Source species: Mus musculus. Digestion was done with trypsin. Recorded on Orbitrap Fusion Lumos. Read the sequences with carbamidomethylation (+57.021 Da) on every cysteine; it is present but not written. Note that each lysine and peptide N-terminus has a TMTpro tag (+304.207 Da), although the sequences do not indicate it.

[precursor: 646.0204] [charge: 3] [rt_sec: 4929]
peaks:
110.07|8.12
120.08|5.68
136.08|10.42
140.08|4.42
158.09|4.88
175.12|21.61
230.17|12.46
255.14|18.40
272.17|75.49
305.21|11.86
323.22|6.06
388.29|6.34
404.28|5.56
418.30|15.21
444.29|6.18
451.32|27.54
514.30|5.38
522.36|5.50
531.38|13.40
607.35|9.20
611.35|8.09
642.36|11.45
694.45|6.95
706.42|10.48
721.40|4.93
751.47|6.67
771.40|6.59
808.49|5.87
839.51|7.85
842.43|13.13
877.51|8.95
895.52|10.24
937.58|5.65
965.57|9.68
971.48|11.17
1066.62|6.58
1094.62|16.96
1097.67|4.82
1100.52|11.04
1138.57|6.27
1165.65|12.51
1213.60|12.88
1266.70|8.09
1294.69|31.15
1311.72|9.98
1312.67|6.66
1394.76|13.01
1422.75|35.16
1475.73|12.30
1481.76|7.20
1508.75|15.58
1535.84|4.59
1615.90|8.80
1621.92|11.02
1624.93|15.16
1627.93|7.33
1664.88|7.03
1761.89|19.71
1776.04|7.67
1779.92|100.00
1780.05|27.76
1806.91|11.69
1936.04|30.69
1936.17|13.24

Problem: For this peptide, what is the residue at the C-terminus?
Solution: That is arginine (R).

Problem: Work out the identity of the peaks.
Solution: {"272.17": "y2", "1422.75": "b9", "1294.69": "b8", "1936.04": "precursor", "175.12": "y1", "255.14": "y2-NH3", "1094.62": "b6", "842.43": "y7", "1394.76": "a9", "1213.60": "y10", "1165.65": "b7", "1475.73": "y12", "305.21": "intact tag", "642.36": "y5", "971.48": "y8", "1100.52": "y9", "706.42": "b3-NH3", "136.08": "imm Y", "965.57": "b5", "607.35": "b2-NH3", "1266.70": "a8", "1664.88": "b11", "1312.67": "y11", "771.40": "y6", "1066.62": "a6", "937.58": "a5", "514.30": "y4", "158.09": "y1-NH3", "1535.84": "b10"}

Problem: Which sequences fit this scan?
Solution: RYVLEEAEQLEPR
P(correct): 99%